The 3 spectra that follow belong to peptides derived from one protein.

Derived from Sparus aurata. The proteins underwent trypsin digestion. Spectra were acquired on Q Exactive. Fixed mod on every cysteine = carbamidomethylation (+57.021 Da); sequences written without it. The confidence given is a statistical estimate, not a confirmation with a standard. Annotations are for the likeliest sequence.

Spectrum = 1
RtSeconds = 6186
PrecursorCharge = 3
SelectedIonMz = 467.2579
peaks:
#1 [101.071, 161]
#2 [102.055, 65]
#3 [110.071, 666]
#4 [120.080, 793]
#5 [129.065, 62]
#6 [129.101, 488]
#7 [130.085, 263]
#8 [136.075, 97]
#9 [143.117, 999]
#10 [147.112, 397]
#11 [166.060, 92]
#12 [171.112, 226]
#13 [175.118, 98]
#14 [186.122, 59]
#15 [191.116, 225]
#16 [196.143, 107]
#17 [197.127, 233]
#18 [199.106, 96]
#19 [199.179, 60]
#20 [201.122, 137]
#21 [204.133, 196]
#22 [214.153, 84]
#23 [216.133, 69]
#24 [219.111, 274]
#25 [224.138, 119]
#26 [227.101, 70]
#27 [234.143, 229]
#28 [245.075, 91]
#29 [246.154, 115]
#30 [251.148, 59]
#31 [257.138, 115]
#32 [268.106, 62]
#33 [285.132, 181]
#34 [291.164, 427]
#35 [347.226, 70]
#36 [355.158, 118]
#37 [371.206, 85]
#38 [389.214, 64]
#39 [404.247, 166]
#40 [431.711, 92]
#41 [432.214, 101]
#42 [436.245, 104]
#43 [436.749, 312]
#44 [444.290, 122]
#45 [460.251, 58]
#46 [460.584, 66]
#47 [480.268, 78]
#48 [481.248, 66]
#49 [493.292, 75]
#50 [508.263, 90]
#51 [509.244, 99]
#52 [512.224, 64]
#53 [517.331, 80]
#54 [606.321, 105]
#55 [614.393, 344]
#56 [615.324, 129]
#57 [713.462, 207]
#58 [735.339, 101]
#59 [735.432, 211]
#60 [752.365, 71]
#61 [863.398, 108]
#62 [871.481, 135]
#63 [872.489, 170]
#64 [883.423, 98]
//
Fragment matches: y(1) = 147.11, y(2) = 234.14, y(3) = 347.23, y(7) = 735.43, y(8) = 872.49, y(8)^2+ = 436.75, y(9)^2+ = 493.29, y(11)^2+ = 615.32, b(2) = 171.11, y(1)-H2O = 129.10, y(1)-NH3 = 130.09, y(2)-H2O = 216.13, y(4)-NH3^2+ = 201.12, y(11)-H2O^2+ = 606.32, a(2) = 143.12, internal FA-CO = 191.12, internal FA = 219.11, internal ED = 245.08, internal IH = 251.15, internal GLFA = 389.21, immonium E = 102.06, immonium H = 110.07, immonium F = 120.08
Putative peptide: AVEDIHGLFALSK
Certainty: 0.99

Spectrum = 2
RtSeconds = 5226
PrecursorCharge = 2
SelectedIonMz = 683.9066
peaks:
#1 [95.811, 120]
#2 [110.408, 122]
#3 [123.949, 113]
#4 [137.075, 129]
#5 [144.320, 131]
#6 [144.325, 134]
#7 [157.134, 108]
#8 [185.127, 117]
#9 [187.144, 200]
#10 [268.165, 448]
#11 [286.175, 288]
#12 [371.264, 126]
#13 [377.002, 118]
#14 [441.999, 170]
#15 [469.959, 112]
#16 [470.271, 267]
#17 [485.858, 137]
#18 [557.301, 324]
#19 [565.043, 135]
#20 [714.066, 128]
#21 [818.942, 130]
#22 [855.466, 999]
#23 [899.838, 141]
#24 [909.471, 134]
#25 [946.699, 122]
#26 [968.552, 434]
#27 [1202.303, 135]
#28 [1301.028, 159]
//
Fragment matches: y(4) = 470.27, y(5) = 557.30, y(8) = 855.47, y(9) = 968.55, b(2) = 185.13, b(3) = 286.18, b(3)-H2O = 268.17, a(2) = 157.13
Putative peptide: LATLLGLQSPPTR
Certainty: 0.99

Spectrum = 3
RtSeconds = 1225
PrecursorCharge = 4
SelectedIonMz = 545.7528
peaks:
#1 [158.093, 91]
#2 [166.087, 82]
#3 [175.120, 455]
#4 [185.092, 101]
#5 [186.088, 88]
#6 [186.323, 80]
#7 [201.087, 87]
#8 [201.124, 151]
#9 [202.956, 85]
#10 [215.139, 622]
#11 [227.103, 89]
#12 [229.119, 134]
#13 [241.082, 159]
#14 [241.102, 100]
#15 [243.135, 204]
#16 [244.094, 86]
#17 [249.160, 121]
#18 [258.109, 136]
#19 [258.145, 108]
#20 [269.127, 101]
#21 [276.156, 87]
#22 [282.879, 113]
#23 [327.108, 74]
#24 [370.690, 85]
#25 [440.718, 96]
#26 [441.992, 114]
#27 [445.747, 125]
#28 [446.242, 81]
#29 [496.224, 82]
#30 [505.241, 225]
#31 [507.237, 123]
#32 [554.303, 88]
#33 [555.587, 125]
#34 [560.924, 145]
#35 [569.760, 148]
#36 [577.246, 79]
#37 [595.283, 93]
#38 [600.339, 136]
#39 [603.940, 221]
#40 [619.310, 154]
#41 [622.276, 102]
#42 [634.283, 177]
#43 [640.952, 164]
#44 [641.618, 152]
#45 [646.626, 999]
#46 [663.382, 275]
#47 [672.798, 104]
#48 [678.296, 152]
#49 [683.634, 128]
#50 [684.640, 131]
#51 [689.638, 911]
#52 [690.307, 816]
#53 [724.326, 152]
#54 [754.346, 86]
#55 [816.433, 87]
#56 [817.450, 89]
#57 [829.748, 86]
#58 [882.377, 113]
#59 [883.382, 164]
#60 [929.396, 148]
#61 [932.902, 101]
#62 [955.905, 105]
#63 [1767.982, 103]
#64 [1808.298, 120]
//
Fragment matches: y(1) = 175.12, y(4) = 595.28, y(5) = 724.33, y(6)^2+ = 440.72, y(7)^2+ = 505.24, y(8)^2+ = 569.76, y(9)^2+ = 634.28, y(12)^3+ = 560.92, y(13)^3+ = 603.94, y(14)^3+ = 646.63, y(15)^3+ = 689.64, b(2) = 243.14, y(1)-NH3 = 158.09, a(2) = 215.14, internal EQ = 258.11
Putative peptide: LEQEQREEEEREYQER
Certainty: 0.99

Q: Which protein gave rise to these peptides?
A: Eukaryotic translation initiation factor 3 subunit A (EIF3A, A0A671XTV4).

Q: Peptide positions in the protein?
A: AVEDIHGLFALSK (252-264), LATLLGLQSPPTR (355-367), LEQEQREEEEREYQER (832-847).

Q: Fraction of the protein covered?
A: 42 out of 1231 residues (3%).